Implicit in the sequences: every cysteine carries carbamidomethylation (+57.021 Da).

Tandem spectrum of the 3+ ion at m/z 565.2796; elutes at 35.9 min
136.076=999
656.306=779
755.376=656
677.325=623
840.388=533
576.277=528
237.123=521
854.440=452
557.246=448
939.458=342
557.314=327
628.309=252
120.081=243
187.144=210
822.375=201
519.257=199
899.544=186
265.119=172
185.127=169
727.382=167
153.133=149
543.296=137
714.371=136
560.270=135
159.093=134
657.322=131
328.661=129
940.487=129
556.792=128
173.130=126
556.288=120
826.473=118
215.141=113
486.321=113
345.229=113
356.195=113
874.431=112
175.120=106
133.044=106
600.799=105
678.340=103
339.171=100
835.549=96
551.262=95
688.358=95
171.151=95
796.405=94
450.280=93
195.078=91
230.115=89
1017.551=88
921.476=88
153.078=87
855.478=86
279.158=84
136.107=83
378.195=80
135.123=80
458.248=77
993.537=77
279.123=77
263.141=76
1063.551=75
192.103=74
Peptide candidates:
* R[Label:13C(6)15N(4)]ETCVVVYTGYGNR[Label:13C(6)15N(4)] [high]
Modifications: a heavy SILAC label on R1 and a heavy SILAC label on R14; Molecular formula: C59[13C]12H112N14[15N]8O23S; Explained intensity: 63%; Bonds covered: 9 of 13; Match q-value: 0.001; Organism: Homo sapiens; Residues whose order the peaks leave open: R1-C4, G12-N13
Fragment assignments:
  133.044 immonium C(cam)
  136.076 immonium Y
  185.127 y1
  237.123 internal YT-CO
  263.141 internal VY
  265.119 internal YT
  279.123 b4++
  328.661 b5++
  339.171 y6++
  356.195 y3
  378.195 b6++
  458.248 internal CVVV
  519.257 y4
  551.262 b9-NH3++
  557.246 b4
  576.277 y5
  628.309 a5
  656.306 b5
  677.325 y6
  727.382 a6
  755.376 b6
  822.375 y7-H2O
  840.388 y7
  854.440 b7
  939.458 y8

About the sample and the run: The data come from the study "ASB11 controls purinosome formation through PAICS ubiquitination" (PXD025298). Sample from Homo sapiens. Sample conditions: material: kidney cells; treatment: proteasome inhibitor MG132; dose: 1 mM; time: 16 hours; medium: SILAC DMEM with 10% dialyzed fetal bovine serum; extract: K-ε-GG ubiquitin remnant peptide enrichment; method: SILAC (heavy Arg10/Lys6 vs light), Orbitrap Elite; silac mix: ASB11 overexpression (heavy) vs empty vector (light). enzyme=trypsin. The experiment used HCD for fragmentation.